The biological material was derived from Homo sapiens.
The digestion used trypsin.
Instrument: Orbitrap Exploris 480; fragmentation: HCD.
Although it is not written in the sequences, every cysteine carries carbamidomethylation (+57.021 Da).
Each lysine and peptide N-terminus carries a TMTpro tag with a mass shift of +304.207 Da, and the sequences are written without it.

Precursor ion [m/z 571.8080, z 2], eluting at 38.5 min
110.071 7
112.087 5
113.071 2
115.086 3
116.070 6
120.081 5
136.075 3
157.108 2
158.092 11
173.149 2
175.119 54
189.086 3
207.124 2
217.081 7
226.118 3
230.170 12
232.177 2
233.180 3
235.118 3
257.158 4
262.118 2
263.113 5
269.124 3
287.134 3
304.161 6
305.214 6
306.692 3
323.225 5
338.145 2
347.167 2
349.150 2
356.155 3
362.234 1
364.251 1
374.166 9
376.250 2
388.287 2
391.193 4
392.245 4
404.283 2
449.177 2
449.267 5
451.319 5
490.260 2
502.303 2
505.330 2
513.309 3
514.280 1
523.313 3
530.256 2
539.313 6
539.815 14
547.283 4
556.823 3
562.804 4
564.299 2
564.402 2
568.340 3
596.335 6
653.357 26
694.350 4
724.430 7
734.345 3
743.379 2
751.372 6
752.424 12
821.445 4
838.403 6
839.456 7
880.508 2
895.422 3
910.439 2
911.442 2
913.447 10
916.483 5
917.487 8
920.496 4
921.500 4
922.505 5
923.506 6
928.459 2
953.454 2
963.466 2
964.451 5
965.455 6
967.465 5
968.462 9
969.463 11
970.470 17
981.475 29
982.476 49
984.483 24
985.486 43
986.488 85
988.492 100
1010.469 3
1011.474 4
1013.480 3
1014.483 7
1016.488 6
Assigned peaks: 175.119 y1 | 304.161 y2 | 391.193 y3 | 490.260 y4 | 547.283 y5 | 694.350 y6 | 751.372 y7 | 392.245 b1 | 449.267 b2 | 596.335 b3 | 653.357 b4 | 752.424 b5 | 839.456 b6 | 157.108 y1-H2O | 158.092 y1-NH3 | 287.134 y2-NH3 | 374.166 y3-NH3 | 530.256 y5-NH3 | 734.345 y7-NH3 | 821.445 b6-H2O | 364.251 a1 | 568.340 a3 | 724.430 a5 | 562.804 prec-H2O 2+ | 262.118 int. GFG | 112.087 immonium R-NH3 | 120.081 immonium F | 305.214 intact tag
Potential peptides:
- SGFGVSER (99%)
Elemental formula: C43[13C]7H80N12[15N]2O16 | Monoisotopic mass: 1141.6052 Da | Bonds covered: 7 of 7 | From protein: Junctophilin-2 (JPH2, Q9BR39) | Species: Homo sapiens | Observed mass: 1141.601 Da | Order not fixed by the main ion series: none